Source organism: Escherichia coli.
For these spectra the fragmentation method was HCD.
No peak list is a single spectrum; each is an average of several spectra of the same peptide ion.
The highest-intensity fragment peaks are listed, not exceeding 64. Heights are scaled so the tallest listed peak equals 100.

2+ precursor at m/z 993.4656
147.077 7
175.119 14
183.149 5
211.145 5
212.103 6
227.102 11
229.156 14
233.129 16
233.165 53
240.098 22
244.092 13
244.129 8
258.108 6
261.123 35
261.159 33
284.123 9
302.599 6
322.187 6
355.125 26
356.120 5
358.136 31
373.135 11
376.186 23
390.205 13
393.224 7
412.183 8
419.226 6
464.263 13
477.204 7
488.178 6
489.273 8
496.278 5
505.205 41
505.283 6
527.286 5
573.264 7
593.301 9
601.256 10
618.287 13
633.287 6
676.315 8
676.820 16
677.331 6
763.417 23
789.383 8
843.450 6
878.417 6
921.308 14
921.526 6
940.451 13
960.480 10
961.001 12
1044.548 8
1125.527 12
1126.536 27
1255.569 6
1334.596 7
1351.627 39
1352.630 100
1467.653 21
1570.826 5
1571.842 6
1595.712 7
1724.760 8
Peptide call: FIEQDPEG[Oxidation]QYGLEAAFR (high)
Chemical formula: C89H128N22O30
Intensity explained: 24%
Species: Escherichia coli
Order taken from the database: F1-I2, Q4-D5, P6-Y10, G11-L12
Explained peaks: y1+ at 175.12 | a2+ at 233.17 | b2+ at 261.16 | y2+ at 322.19 | int. EQD-H2O at 355.13 | int. EQD at 373.14 | b3+ at 390.21 | y3+ at 393.22 | y4+ at 464.26 | y5+ at 593.30 | b5+ at 633.29 | y12++ at 677.33 | y7+ at 763.42